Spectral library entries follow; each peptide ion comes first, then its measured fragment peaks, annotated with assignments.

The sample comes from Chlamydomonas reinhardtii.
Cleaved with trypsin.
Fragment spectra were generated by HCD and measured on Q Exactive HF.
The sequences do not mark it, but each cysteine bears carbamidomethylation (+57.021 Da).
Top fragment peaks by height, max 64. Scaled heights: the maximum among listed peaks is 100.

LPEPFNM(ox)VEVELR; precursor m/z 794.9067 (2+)
110.072:34;
115.086:10;
116.070:6;
120.081:100 = imm(F);
129.102:21;
130.065:18;
130.086:9;
136.076:50;
147.112:12;
158.092:11 = y1-NH3+;
159.092:22;
169.097:8;
175.119:49 = y1+;
183.149:30 = a2+;
197.128:10;
199.109:24;
201.122:9;
205.096:6;
211.145:28 = b2+;
212.102:12;
215.139:6;
217.134:31;
219.148:15;
227.103:39;
229.118:14;
245.128:18;
246.155:19;
247.144:9;
262.118:6;
283.142:12;
288.203:34 = y2+;
294.182:6;
311.139:6;
316.131:7;
322.181:7 = b3-H2O+;
326.144:7;
337.191:7;
340.187:7 = b3+;
346.137:6;
352.164:7;
359.170:13 = internal PFN;
380.160:55;
400.111:6;
401.112:6;
403.162:6;
417.244:9 = y3+;
479.224:7;
506.206:8 = internal PFNM(ox);
516.309:11 = y4+;
609.296:9;
625.311:11 = y10++;
645.354:15 = y5+;
667.373:11;
680.304:11;
731.371:22;
744.417:12 = y6+;
760.334:6;
777.339:9;
827.453:16 = y7-CH4SO+;
941.511:23;
1005.498:12 = y8+;
1088.571:13 = y9-CH4SO+;
1185.626:48 = y10-CH4SO+;
1314.663:11 = y11-CH4SO+
Estimated probability: 99%

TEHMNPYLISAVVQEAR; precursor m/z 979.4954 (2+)
136.076:7 = imm(Y);
156.077:7;
158.092:8 = y1-NH3+;
175.119:38 = y1+;
193.108:16;
197.129:7;
212.104:8 = internal NP;
226.119:6;
227.103:9;
233.128:6 = internal PY-CO;
241.111:8 = internal HM-CO;
246.156:13 = y2+;
249.099:15 = internal EH-H2O;
257.140:9;
258.143:10 = internal SAV;
261.125:12 = internal PY;
267.109:8 = internal EH;
269.107:19 = internal HM;
277.094:7;
288.109:6;
306.120:10;
350.146:19 = b3-H2O+;
355.162:22;
356.163:24;
365.140:15;
368.157:98 = b3+;
374.207:10 = internal PYL;
383.150:14 = internal HMN;
426.146:10;
470.252:6;
471.201:6 = a4+;
481.257:20;
482.260:43;
482.320:8;
499.199:11 = b4+;
509.251:16;
510.254:47;
514.263:7;
613.242:14 = b5+;
736.351:7;
737.352:15;
738.356:19;
754.377:9;
755.381:18;
772.432:7 = y7+;
837.401:6;
838.414:25;
859.469:27 = y8+;
860.452:6;
865.407:24;
866.412:65;
915.483:7;
934.488:8;
935.510:9;
951.499:19;
972.553:26 = y9+;
1028.554:8;
1085.635:17 = y10+;
1248.693:8 = y11+;
1256.686:6;
1345.745:100 = y12+;
1355.728:7;
1459.791:42 = y13+;
1590.834:20 = y14+
Estimated probability: 99%